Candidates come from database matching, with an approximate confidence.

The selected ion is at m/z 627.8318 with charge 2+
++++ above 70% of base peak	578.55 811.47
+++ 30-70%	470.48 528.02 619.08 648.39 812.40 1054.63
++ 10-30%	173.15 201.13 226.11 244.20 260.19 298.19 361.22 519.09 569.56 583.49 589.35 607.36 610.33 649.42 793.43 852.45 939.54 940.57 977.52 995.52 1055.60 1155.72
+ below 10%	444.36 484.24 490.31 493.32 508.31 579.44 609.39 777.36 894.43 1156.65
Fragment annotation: 260.19 y2 | 361.22 y3 | 490.31 y4 | 648.39 y6 | 811.47 y7 | 939.54 y8 | 470.48 y8 2+ | 1054.63 y9 | 528.02 y9 2+ | 1155.72 y10 | 578.55 y10 2+ | 201.13 b2 | 444.36 b4 | 607.36 b5 | 894.43 b8 | 995.52 b9 | 793.43 y7-H2O | 569.56 y10-H2O 2+ | 298.19 b3-H2O | 589.35 b5-H2O | 977.52 b9-H2O | 173.15 a2 | 619.08 parent-H2O 2+ | 649.42 y6 isotope | 812.40 y7 isotope | 940.57 y8 isotope | 1055.60 y9 isotope | 1156.65 y10 isotope
Leading candidate: VTDKYGTETIK 99%
Precursor error: -1.0 ppm | Bond coverage: 8 of 10 | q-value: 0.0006 | Neutral mass: 1253.649 Da

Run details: Conditions of this sample: organism: enrichment culture (Acetobacterium wieringae and Comamonas sp.); material: cells; medium: H2/bicarbonate minimal medium; treatment: isoprene; time: 10 days. Digestion protease: trypsin. Instrument: Orbitrap Fusion Lumos, HCD. Low-resolution MS/MS; allow 0.5 m/z on fragment masses.